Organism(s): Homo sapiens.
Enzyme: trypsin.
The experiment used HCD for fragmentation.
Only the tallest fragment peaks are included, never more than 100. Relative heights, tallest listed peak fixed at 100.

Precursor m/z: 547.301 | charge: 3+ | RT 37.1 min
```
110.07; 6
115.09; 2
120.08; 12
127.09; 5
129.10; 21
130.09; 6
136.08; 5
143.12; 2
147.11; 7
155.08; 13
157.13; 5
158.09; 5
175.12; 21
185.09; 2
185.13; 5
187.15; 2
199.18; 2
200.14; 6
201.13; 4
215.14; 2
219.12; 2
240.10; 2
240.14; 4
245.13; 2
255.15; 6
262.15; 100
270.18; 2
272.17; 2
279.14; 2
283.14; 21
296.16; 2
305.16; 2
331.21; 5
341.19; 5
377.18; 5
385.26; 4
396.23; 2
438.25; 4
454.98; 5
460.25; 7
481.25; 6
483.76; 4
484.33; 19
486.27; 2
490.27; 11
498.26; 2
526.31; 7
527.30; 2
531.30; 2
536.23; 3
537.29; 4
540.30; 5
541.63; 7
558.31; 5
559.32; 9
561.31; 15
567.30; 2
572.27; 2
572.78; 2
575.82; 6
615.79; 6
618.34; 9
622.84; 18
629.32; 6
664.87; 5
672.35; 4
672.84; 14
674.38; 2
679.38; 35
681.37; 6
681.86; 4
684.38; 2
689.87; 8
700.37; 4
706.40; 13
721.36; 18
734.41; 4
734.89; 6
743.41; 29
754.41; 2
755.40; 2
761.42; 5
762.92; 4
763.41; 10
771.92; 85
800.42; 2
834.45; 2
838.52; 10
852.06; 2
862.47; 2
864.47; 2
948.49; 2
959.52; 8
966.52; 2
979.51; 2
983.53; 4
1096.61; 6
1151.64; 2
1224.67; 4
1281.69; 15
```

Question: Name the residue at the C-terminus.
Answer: Arginine, symbol R.

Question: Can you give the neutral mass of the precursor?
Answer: Multiplying (m/z − 1.00728) by 3 gives a neutral mass of 1638.881 Da.

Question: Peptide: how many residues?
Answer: 15 amino acid residues.

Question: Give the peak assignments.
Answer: 175.12 -> y_1 +R, 262.15 -> y_2 +S, 377.18 -> y_3 +D, 490.27 -> y_4 +L, 561.31 -> y_5 +A, 674.38 -> y_6 +L, 761.42 -> y_7 +S, 862.47 -> y_8 +T, 959.52 -> y_9 +P, 558.31 -> y_10++ +R, 622.84 -> y_11++ +E, 679.38 -> y_12++ +L, 743.41 -> y_13++ +Q, 771.92 -> y_14++ +G, 155.08 -> b_2 +PG, 283.14 -> b_3 +Q, 396.23 -> b_4 +L, 681.37 -> b_6 +ER, 341.19 -> b_6++, 966.52 -> b_9 +PTS, 483.76 -> b_9++, 540.30 -> b_10++ +L, 575.82 -> b_11++ +A, 689.87 -> b_13++ +LD, 158.09 -> y_1-NH3, 245.13 -> y_2-NH3, 734.41 -> y_13-H2O++, 734.89 -> y_13-NH3++, 762.92 -> y_14-H2O++, 763.41 -> y_14-NH3++, 948.49 -> b_9-H2O, 531.30 -> b_10-H2O++, 567.30 -> b_11-NH3++, 127.09 -> a_2, 255.15 -> a_3, 541.63 -> precursor-NH3+++, 157.13 -> LA-CO internal, 185.13 -> LA internal, 201.13 -> SL internal, 527.30 -> QLER internal

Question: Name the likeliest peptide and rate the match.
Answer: PGQLERPTSLALDSR
Chance of being right: 99%
Alternatives: none in contention

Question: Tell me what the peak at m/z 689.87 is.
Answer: The signal at m/z 689.87 is annotated b_13++: the first 13 residues (PGQLERPTSLALD), charge 2+.

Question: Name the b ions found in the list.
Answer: b2, b3, b4, b6, b9, b10, b11 and b13.